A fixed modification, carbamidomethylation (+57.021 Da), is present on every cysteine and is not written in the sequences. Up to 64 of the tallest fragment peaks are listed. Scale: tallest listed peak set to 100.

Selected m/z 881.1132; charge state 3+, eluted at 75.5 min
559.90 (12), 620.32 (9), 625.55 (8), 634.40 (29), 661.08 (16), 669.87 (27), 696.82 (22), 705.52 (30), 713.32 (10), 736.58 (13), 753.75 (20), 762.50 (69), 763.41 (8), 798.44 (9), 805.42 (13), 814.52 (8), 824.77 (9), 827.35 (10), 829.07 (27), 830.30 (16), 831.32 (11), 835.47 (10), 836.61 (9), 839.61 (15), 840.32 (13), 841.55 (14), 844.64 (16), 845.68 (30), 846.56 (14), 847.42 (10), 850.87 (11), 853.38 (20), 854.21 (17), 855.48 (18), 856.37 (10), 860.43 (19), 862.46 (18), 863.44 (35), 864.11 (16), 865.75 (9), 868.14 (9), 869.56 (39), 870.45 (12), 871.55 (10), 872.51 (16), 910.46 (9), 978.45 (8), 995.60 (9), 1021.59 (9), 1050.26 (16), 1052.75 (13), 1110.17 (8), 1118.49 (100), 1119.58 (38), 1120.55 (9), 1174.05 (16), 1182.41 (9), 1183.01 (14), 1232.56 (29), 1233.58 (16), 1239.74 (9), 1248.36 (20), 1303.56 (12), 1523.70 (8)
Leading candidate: NFGHIDIVVSNAAANPSVDSILEMK
P(correct): 90%
Mods: none | Formula: C115H185N31O38S | Monoisotopic mass: 2640.3218 Da | Precursor mass error: -1.5 ppm | Explained intensity: 41% | Backbone bonds with an ion: 8 of 24 | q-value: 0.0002 | Precursor neutral mass: 2640.318 Da | Order not fixed by the main ion series: N1-V9, S10-A12, S17-V18, D19-M24
Assignments:
835.47 y7
1021.59 y9 +SV
1118.49 y10 +P
559.90 y10²⁺
1232.56 y11 +N
1303.56 y12 +A
995.60 b9
634.40 b12²⁺ +SNA
669.87 b13²⁺ +A
705.52 b14²⁺ +A
1523.70 b15 +N
762.50 b15²⁺
1248.36 b24²⁺
978.45 b9-NH3
845.68 b17-H2O²⁺
1119.58 y10 M+1
1233.58 y11 M+1

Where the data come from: The proteins had been digested by trypsin. Fragmentation was carried out by CID. Fragment m/z values are accurate only to about 0.5.